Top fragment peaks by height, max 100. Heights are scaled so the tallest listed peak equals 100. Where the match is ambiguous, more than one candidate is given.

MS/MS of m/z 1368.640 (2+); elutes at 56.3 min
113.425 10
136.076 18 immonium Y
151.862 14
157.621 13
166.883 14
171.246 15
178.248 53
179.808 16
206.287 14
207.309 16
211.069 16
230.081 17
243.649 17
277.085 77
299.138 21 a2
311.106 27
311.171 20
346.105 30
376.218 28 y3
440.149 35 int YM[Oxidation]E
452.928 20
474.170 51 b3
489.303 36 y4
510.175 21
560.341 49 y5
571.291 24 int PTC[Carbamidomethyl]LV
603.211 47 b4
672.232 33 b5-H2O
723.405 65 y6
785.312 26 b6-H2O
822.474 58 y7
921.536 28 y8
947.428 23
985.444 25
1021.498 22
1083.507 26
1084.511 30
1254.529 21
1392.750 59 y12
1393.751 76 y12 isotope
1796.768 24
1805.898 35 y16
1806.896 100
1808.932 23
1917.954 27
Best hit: YYM[Oxidation]ESIQPDSNPTC[Carbamidomethyl]LVVYALTQK
Estimated probability: 90%
Chemical formula: C121H186N28O40S2
Theoretical neutral mass: 2735.2823 Da
Backbone bonds with an ion: 10 of 22
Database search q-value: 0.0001
Observed mass: 2735.265 Da
Order taken from the database: Y1-M3, S5-Q7, P8-N11, P12-L15, T21-K23

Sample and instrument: Organism: Prevotella intermedia ATCC 25611 = DSM 20706. Recorded for this sample: strain: ATCC 25611. enzyme=trypsin. Measured on Orbitrap Fusion Lumos.